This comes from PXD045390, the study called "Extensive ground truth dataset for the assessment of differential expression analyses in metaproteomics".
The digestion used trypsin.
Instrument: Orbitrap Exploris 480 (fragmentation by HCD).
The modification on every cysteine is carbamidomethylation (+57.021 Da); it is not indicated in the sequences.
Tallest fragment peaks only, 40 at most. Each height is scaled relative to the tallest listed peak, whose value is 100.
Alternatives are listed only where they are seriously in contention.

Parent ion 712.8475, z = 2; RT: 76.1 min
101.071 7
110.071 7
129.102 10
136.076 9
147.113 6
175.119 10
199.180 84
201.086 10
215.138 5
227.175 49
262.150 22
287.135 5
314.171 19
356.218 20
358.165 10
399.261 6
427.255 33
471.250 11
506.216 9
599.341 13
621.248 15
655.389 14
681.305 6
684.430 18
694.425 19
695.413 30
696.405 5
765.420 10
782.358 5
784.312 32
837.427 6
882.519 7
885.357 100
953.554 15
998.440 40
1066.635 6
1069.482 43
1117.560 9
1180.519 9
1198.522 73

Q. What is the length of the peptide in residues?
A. A total of 12 residues.

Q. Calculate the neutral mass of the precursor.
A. With 1.00728 as the proton mass, (m/z − 1.00728) × 2 = 1423.680 Da.

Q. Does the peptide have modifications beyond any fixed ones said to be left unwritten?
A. No reportable modification.

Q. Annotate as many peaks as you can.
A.
175.119	y1 +R
262.150	y2 +S
506.216	y4 +ED
621.248	y5 +D
784.312	y6 +Y
885.357	y7 +T
998.440	y8 +I
1069.482	y9 +A
1198.522	y10 +E
227.175	b2 +LI
356.218	b3 +E
427.255	b4 +A
1180.519	y10-H2O
199.180	a2
399.261	a4
201.086	internal-EA
215.138	internal-IT
314.171	internal-IEA
136.076	imm Y

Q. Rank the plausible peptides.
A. LIEAITYDEDSR
P(correct): 99%

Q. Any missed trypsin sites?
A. Zero.

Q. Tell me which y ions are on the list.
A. y1, y2, y4, y5, y6, y7, y8, y9 and y10.

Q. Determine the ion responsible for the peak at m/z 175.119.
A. The m/z 175.119 peak is y1, meaning the last residue (R), charge 1+.

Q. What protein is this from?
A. KTSC domain-containing protein (RL3670, Q1MD20, Rhizobium johnstonii), residues 22 to 33; it is shared, with other genes numbering 5.